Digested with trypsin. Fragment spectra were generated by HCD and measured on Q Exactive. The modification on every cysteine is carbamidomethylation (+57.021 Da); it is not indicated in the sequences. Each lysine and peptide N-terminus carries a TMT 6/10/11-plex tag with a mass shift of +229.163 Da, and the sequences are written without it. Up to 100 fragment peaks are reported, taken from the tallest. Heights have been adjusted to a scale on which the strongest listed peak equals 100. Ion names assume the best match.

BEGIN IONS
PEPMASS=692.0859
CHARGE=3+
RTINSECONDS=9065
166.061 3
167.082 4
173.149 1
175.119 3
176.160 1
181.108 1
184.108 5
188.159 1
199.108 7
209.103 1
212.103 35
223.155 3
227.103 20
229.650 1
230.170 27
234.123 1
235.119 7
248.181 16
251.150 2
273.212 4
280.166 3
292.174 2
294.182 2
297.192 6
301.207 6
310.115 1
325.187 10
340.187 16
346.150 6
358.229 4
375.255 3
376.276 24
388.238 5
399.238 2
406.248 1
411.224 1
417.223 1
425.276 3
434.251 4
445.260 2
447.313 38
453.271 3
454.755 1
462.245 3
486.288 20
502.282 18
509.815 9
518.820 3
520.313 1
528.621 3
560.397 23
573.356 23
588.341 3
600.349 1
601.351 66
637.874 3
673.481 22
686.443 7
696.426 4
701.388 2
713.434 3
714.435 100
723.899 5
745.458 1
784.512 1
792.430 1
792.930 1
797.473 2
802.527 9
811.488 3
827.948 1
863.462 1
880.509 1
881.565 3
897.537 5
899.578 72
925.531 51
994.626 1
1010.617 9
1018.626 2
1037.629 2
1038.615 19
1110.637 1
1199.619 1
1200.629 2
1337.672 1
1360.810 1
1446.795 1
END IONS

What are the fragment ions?
376.276 y1 | 447.313 y2 | 560.397 y3 | 673.481 y4 | 802.527 y5 | 899.578 y6 | 518.820 y7(2+) | 1360.810 y10 | 301.207 b1 | 388.238 b2 | 445.260 b3 | 502.282 b4 | 601.351 b5 | 714.435 b6 | 811.488 b7 | 925.531 b8 | 1038.615 b9 | 588.341 b10(2+) | 701.388 b12(2+) | 784.512 y5-H2O | 881.565 y6-H2O | 1018.626 y7-H2O | 509.815 y7-H2O(2+) | 696.426 b6-H2O | 273.212 a1 | 573.356 a5 | 686.443 a6 | 897.537 a8 | 1010.617 a9 | 1037.629 p(2+) | 184.108 int. PN-CO | 199.108 int. PE-CO | 212.103 int. PN | 223.155 int. IH-CO | 227.103 int. PE | 235.119 int. HP | 251.150 int. IH | 325.187 int. LPN | 340.187 int. PEL | 453.271 int. PELL | 462.245 int. PNIH | 230.170 tag ion

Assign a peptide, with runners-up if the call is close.
ASGGVLPNIHPELLAK (secure, 99%)